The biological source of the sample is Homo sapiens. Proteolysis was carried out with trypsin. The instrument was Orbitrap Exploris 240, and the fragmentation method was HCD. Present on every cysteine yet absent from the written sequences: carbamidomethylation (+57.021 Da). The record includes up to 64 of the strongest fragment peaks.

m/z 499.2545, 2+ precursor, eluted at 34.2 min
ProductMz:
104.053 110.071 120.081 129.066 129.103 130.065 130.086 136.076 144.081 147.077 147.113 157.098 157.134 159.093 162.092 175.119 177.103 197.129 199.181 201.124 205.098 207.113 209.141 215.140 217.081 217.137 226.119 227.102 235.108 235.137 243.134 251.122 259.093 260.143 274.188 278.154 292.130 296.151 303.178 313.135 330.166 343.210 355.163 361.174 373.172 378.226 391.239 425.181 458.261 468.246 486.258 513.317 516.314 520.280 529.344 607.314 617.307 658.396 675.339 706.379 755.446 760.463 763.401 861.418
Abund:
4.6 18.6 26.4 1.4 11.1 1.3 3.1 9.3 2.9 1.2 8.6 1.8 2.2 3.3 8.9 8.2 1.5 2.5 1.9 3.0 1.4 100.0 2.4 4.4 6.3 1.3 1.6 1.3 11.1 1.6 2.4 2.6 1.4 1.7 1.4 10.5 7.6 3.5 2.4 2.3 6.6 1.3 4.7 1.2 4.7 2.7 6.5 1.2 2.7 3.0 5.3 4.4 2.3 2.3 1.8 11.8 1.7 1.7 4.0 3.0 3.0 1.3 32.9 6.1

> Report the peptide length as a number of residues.
9 amino acid residues.

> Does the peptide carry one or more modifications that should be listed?
Negative.

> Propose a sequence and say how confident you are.
SFGVSELMK
ID confidence: high

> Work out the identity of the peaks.
207.113 is a2 | 763.401 is y7 | 120.081 is F immonium | 607.314 is y5 | 129.103 is y1-H2O | 235.108 is b2 | 278.154 is y2 | 147.113 is y1 | 292.130 is b3 | 330.166 is internal SEL | 391.239 is y3 | 217.081 is internal SE | 373.172 is internal GVSE | 104.053 is M immonium | 215.140 is internal EL-CO | 130.086 is y1-NH3 | 706.379 is y6 | 243.134 is internal EL | 520.280 is y4 | 157.098 is internal GV | 260.143 is y2-H2O | 177.103 is internal FG-CO | 205.098 is internal FG

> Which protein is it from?
Protein kinase C alpha type (PRKCA, P17252), residues 260 to 268.

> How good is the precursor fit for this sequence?
Calculated m/z 499.2548 implies an error of -0.6 ppm.